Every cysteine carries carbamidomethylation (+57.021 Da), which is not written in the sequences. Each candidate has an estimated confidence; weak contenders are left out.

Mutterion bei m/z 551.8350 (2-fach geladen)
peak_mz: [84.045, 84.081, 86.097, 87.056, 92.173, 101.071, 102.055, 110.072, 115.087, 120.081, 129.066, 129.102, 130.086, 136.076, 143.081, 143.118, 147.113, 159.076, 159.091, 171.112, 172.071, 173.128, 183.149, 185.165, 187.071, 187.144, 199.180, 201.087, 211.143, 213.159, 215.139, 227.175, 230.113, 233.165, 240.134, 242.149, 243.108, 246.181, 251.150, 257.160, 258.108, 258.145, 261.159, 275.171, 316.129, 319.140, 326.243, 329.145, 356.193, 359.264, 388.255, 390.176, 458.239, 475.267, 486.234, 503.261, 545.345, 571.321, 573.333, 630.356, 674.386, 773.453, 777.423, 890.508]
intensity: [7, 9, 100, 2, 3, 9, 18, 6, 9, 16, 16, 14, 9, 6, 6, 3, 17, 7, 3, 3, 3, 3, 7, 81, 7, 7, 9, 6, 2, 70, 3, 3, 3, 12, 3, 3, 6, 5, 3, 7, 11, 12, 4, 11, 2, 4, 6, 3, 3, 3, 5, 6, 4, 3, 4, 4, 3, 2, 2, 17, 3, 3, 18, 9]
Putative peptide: VLLFGNAIQK [99%]
Mods: none
Chemical formula: C52H87N13O13
Calculated monoisotopic mass: 1101.6546 Da
Bonds covered: 7 of 9
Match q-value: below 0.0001
Protein: Peptide chain release factor 3 (prfC, B6ENF7)
Location: 30-39
Precursor neutral mass: 1101.655 Da
Marked peaks: imm Q-NH3 at 84.045 | imm K-NH3 at 84.081 | imm L/I at 86.097 | imm N at 87.056 | imm Q at 101.071 | imm F at 120.081 | y1-H2O at 129.102 | y1-NH3 at 130.086 | y1 at 147.113 | internal GN at 172.071 | a2 at 185.165 | internal LL-CO at 199.180 | b2 at 213.159 | internal LL at 227.175 | internal LF-CO at 233.165 | internal IQ at 242.149 | internal GNA at 243.108 | y2-H2O at 257.160 | y2-NH3 at 258.145 | internal LF at 261.159 | y2 at 275.171 | internal FGN at 319.140 | b3 at 326.243 | internal GNAI at 356.193 | y3 at 388.255 | internal FGNA at 390.176 | y5 at 573.333 | y6 at 630.356 | y7 at 777.423 | y8 at 890.508

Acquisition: organism=Aliivibrio salmonicida LFI1238. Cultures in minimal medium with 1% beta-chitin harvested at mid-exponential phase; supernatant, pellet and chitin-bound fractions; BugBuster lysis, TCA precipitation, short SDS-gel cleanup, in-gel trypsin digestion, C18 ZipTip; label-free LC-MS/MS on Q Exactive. Sample conditions: strain: LFI1238; medium: minimal medium with 1% beta-chitin as sole carbon source; time: mid-exponential phase. Proteolysis: trypsin. Fragmentation by HCD; spectra measured on Q Exactive.